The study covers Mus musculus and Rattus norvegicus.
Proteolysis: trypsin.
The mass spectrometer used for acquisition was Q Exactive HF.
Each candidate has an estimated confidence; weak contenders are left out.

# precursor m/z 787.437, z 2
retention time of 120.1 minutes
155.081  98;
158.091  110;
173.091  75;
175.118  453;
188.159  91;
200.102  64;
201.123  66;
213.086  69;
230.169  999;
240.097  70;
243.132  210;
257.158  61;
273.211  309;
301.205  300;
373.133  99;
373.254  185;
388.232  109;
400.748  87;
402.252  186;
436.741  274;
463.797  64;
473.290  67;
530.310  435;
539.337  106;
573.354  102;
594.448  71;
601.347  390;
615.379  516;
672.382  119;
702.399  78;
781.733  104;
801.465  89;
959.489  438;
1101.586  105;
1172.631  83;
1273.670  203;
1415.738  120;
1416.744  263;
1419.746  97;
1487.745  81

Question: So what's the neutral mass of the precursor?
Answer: A neutral mass of 1572.859 Da follows from (m/z − 1.00728) × 2.

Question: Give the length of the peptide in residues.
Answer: Residue count: 14.

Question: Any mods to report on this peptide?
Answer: Yes, it has a TMT 6/10/11-plex tag on the N-terminus.

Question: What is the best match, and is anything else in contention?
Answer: [TMT6plex]-ATAGAAATDLEVVR
How sure: firm
Next best: n/a

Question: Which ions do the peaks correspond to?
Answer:
175.118  y1+ +R
373.254  y3+ +VV
615.379  y5+ +LE
1101.586  y11+
1172.631  y12+ +A
1273.670  y13+ +T
301.205  b1+ +[TMT6plex]-A
402.252  b2+ +T
473.290  b3+ +A
530.310  b4+ +G
601.347  b5+ +A
672.382  b6+ +A
959.489  b9+ +ATD
158.091  y1-NH3+
257.158  y2-NH3+
273.211  a1+
573.354  a5+
155.081  int. TA-H2O
173.091  int. TA
200.102  int. AGA
243.132  int. LE
230.169  cleaved tag

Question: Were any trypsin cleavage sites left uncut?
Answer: The peptide contains none.

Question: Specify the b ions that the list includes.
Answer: b1, b2, b3, b4, b5, b6 and b9.

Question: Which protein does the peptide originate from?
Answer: GPI-anchor transamidase component PIGS (Pigs, Q5XI31, Rattus norvegicus), residues 2 to 15.